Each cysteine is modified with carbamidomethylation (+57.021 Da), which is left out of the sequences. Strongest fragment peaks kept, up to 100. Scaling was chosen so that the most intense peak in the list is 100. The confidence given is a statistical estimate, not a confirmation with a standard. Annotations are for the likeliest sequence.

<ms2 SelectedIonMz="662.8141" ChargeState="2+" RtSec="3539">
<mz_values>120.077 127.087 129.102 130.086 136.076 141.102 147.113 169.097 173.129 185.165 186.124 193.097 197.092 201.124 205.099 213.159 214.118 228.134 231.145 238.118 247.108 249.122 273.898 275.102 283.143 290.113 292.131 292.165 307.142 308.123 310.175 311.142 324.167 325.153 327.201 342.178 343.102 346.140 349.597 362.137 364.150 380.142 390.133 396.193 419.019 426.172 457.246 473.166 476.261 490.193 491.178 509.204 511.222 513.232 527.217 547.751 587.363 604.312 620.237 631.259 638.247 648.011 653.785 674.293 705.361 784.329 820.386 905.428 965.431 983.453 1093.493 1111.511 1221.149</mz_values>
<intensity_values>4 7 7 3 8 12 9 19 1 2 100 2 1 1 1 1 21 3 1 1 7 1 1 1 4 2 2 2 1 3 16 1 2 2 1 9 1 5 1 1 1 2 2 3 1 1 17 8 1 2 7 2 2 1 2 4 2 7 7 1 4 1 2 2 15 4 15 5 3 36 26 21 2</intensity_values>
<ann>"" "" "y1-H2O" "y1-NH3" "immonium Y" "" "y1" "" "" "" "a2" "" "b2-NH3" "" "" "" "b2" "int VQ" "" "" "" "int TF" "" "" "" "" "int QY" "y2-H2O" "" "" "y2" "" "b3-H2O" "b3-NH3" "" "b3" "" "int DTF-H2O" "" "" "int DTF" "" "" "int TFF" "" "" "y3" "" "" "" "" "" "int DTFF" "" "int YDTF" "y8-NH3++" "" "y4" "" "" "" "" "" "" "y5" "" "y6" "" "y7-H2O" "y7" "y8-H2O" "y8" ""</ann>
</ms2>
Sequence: NVQYDTFFYK, 99%
Formula: C64H85N13O18
Monoisotopic mass: 1323.6136 Da
Mass error: +0.1 ppm
Bond coverage: 8 of 9
From protein: Rhoptry protein ROP14 (PF3D7_0613300, C6KSX6)
Residues: 43-52
Species: Plasmodium falciparum
Order taken from the database: N1-V2

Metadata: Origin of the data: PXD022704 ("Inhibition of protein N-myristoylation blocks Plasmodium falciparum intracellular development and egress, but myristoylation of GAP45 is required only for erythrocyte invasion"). Organism of origin: Plasmodium falciparum 3D7. Sample details: strain: 3D7; material: schizont-stage parasites (saponin-lysed infected erythrocytes); treatment: vehicle (DMSO); time: 11 hours labelling, 34 to 45 hours post-invasion; medium: RPMI 1640 with Albumax II; extract: YnMyr-labelled proteins, neutravidin enriched. Enzyme used for proteolysis: trypsin. The peptides were measured on Q Exactive.